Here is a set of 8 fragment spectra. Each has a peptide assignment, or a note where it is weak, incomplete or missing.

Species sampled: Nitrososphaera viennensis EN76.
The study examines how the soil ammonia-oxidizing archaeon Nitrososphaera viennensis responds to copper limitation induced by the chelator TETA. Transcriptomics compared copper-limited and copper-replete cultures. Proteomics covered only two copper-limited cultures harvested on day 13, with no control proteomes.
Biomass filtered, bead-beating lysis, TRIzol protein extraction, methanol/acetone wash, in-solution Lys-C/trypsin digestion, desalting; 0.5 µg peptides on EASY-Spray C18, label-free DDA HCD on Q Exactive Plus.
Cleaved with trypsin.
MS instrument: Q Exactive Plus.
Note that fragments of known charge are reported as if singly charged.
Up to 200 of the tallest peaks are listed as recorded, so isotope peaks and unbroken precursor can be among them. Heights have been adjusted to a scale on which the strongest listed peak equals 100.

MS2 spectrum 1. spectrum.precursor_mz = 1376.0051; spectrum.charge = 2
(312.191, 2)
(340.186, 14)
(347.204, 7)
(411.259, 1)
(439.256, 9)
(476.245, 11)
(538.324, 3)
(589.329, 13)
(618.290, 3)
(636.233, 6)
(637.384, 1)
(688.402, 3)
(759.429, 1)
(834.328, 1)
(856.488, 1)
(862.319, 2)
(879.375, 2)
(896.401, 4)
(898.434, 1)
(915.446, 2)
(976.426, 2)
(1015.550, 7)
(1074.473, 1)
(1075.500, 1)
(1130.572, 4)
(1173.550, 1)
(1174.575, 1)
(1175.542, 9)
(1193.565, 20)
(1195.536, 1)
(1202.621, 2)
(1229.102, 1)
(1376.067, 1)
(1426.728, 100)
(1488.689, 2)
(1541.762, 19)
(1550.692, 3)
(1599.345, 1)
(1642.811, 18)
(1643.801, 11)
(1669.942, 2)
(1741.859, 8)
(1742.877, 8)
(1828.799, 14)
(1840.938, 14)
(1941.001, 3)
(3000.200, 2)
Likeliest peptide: no confident match

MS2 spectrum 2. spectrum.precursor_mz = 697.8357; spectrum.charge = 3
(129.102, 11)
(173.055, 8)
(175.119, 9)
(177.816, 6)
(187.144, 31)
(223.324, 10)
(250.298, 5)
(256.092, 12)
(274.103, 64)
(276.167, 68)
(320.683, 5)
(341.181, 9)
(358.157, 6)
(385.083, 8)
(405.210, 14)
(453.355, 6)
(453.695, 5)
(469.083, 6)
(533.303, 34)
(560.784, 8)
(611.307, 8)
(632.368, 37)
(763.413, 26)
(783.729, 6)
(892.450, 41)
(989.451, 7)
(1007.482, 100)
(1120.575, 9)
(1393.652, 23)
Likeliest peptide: unknown

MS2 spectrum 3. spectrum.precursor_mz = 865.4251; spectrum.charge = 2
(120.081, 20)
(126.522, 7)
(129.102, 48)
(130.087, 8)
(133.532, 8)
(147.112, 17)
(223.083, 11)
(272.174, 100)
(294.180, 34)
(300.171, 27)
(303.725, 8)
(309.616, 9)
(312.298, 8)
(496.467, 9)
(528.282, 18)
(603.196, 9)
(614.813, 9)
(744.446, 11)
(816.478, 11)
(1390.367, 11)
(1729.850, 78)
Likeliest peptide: WIVGGHNSHDVSFFK (confidence 0.90)
Explained peaks: 120.081 = immonium F, 129.102 = y1-H2O, 130.087 = y1-NH3, 147.112 = y1, 272.174 = a2, 294.180 = y2, 300.171 = b2, 528.282 = y4, 1729.850 = precursor

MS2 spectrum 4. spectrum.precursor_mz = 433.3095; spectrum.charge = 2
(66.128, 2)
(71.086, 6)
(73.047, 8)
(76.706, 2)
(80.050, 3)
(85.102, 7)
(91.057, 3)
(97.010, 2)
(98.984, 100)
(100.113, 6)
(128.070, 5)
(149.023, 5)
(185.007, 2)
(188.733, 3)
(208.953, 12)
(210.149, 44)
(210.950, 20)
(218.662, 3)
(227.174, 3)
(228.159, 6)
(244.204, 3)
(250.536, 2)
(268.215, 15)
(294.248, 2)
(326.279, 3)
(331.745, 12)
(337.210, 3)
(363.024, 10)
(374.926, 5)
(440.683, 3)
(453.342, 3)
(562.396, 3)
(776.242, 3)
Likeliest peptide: no reliable match

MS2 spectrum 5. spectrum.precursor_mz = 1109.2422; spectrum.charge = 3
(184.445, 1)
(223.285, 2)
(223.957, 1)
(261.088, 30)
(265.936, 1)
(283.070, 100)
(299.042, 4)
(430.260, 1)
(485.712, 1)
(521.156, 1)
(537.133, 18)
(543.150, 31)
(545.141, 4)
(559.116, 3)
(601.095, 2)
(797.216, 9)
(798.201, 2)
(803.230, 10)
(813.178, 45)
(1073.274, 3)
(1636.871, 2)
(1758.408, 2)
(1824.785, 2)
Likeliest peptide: no confident match

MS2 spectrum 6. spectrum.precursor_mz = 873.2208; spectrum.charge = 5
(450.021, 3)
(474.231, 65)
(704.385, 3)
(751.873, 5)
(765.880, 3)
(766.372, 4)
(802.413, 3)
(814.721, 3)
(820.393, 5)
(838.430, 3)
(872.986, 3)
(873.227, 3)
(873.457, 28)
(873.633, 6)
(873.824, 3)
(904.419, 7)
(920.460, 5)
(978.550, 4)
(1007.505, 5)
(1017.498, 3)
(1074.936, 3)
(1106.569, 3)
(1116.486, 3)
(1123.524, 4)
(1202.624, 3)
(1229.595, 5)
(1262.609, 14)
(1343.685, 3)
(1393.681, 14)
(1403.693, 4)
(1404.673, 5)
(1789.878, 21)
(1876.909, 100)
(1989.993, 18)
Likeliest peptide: RWLFTSESVTEGHPDKVC[Carbamidomethyl]DQISDALLDEFLRQDPDSR (confidence 0.90)
Explained peaks: 474.231 = y4, 704.385 = b5, 765.880 = b13^2+, 802.413 = y13^2+, 873.227 = precursor^5+, 920.460 = b7, 1007.505 = b8, 1106.569 = b9, 1262.609 = y10, 1393.681 = b12, 1789.878 = y15, 1876.909 = y16, 1989.993 = y17

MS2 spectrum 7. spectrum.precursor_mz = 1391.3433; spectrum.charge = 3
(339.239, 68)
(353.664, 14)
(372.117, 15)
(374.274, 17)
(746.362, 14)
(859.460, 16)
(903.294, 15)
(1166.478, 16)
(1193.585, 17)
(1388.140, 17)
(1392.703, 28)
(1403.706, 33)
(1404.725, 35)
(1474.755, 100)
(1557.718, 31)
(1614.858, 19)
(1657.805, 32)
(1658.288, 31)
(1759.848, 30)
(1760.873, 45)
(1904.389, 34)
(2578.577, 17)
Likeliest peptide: LGPVTDYLSINENEC[Carbamidomethyl]DHLASALGLDAPLGTNYGPDDVKK (confidence 0.60)
Explained peaks: 374.274 = y3, 746.362 = b7, 859.460 = b8, 1193.585 = y11, 1403.706 = y13, 1474.755 = y14, 1759.848 = y17

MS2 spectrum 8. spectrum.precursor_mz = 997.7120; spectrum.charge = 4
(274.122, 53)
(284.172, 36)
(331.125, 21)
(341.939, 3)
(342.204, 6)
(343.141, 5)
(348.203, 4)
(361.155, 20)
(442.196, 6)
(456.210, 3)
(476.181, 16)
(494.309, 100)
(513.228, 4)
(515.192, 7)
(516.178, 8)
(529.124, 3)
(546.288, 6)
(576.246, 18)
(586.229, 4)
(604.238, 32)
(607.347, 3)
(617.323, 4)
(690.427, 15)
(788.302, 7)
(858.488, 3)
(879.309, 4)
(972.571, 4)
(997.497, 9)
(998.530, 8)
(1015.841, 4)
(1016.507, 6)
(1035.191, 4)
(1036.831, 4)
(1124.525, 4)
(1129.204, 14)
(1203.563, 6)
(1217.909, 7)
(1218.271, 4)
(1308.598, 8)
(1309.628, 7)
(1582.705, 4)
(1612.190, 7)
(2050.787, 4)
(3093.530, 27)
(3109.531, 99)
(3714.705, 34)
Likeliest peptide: unidentified